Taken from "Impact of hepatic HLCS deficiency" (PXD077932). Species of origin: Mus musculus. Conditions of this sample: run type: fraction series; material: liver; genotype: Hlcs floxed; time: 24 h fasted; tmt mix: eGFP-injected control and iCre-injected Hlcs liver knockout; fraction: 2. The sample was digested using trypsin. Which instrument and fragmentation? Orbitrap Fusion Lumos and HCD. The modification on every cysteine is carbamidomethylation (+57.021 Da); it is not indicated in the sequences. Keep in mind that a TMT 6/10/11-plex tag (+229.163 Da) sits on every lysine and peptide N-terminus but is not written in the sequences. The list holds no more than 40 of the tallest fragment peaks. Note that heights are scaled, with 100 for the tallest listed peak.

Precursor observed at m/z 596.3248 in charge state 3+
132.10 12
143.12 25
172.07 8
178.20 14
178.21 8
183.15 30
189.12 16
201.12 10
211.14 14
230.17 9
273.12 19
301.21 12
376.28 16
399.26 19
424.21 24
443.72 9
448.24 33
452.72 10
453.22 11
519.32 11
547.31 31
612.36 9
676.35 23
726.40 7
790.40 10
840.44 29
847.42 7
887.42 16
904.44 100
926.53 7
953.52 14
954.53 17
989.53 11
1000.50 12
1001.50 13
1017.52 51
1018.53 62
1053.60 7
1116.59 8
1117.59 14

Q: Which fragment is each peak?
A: y1 +I at 132.10; y2 +G at 189.12; y4 +PL at 399.26; b1 +A at 301.21; b2 +M(ox) at 448.24; b3 +V at 547.31; b4 +E at 676.35; b5 +N at 790.40; b6 +G at 847.42; b7 +G at 904.44; b8 +L at 1017.52; b9 +V at 1116.59; b4-64 at 612.36; b5-64 at 726.40; b7-64 at 840.44; b7-17 at 887.42; b8-64 at 953.52; b8-17 at 1000.50; a3 at 519.32; a8 at 989.53; int(NG) at 172.07; int(PL-28) at 183.15; int(VT) at 201.12; int(PL) at 211.14; int(TGN) at 273.12; whole tag at 230.17; b8-17 13C at 1001.50; b8 13C at 1018.53

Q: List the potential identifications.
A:
* AM(ox)VENGGLVTGNPLGI: 99%